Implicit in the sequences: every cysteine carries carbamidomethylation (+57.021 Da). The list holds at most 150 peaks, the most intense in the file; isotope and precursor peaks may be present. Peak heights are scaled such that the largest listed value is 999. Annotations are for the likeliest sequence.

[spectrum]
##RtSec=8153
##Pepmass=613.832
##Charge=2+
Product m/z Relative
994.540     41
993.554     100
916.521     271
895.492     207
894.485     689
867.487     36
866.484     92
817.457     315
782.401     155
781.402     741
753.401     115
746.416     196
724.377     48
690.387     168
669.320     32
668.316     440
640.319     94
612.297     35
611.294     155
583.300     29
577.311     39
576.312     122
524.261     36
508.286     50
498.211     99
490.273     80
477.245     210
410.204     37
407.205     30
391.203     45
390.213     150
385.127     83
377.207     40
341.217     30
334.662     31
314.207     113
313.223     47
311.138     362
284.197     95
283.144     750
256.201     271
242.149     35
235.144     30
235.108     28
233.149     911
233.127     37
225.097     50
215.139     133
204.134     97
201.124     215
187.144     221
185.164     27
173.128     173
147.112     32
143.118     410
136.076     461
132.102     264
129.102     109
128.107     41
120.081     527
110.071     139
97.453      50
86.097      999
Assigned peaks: 86.097 L/I immonium, 283.144 a2, 120.081 F immonium, 136.076 Y immonium, 311.138 b2, 817.457 y8, 916.521 y9, 477.245 y4, 746.416 y7, 390.213 y3, 576.312 y5, 129.102 y1-H2O, 204.134 y2, 577.311 y5 iso1, 410.204 b3, 242.149 internal-AGL, 147.112 y1, 341.217 internal-VAGL
Matches:
* FYVAGLVSWGK	0.99
Matched intensity: 41%
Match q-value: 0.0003
Order not fixed by the main ion series: F1-Y2, G5-L6

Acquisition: Protease: trypsin. Mass spectrometer used: Q Exactive Plus.